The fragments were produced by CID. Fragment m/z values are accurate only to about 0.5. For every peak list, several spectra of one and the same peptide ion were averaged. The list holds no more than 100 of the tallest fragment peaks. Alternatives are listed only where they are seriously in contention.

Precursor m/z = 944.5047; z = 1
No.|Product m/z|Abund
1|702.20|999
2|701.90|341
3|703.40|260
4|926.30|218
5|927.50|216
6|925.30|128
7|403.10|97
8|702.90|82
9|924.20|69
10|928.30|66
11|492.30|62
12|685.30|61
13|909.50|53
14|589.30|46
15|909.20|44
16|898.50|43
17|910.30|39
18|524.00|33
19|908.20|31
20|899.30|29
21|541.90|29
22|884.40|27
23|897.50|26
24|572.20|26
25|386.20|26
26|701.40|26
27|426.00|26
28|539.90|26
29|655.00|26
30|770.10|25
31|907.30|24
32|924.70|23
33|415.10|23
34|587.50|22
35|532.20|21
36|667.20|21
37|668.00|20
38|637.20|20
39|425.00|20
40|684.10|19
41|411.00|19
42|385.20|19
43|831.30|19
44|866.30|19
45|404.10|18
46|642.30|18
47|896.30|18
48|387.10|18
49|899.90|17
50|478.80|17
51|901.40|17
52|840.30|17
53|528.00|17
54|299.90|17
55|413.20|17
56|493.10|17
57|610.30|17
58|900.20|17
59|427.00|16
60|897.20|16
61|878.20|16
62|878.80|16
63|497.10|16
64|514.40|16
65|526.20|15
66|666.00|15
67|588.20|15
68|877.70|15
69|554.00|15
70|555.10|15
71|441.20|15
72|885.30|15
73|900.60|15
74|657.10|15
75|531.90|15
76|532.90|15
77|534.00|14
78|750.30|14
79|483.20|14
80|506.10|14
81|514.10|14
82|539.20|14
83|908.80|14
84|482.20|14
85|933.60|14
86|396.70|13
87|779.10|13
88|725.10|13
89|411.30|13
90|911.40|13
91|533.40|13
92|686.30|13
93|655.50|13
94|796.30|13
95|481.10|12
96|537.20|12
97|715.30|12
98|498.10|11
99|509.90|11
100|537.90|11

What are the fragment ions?
403.10: y3, 404.10: y3 isotope, 702.20: y6, 926.30: precursor-18

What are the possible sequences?
IELGEIDR 0.99

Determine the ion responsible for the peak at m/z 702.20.
m/z 702.20 is assigned as y6, that is, the last 6 residues (LGEIDR), charge 1+.

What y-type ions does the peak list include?
y3 and y6.

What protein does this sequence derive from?
Enterobactin synthase component F (entF, P11454), residues 867 to 874.